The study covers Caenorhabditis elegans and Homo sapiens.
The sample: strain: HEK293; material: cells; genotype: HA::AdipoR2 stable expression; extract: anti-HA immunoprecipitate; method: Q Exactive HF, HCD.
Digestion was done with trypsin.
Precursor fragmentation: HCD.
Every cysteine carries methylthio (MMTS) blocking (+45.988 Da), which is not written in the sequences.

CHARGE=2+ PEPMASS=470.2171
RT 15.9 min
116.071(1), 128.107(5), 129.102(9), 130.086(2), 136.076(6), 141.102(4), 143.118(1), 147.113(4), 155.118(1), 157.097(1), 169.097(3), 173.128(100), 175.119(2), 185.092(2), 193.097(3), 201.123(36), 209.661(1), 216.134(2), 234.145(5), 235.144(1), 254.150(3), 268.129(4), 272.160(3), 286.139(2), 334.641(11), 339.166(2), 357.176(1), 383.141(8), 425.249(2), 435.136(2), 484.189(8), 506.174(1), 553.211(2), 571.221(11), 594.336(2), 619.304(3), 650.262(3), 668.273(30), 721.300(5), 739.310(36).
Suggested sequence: TVAPSTCSK (confident)
Theoretical neutral mass: 938.4201 Da; Error: -0.5 ppm; Share of listed intensity explained: 90%; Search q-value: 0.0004; Stretches of unproven order: T1-V2
Ion assignments: 129.10 (y1-H2O), 130.09 (y1-NH3), 141.10 (internal-AP-CO), 147.11 (y1), 157.10 (internal-PS-CO), 169.10 (internal-AP), 173.13 (a2), 185.09 (internal-PS), 201.12 (b2), 216.13 (y2-H2O), 234.15 (y2), 254.15 (b3-H2O), 268.13 (internal-PST-H2O), 272.16 (b3), 286.14 (internal-PST), 334.64 (y6 2+), 357.18 (internal-APST), 383.14 (y3), 435.14 (internal-PSTC), 484.19 (y4), 553.21 (y5-H2O), 571.22 (y5), 650.26 (y6-H2O), 668.27 (y6), 721.30 (y7-H2O), 739.31 (y7)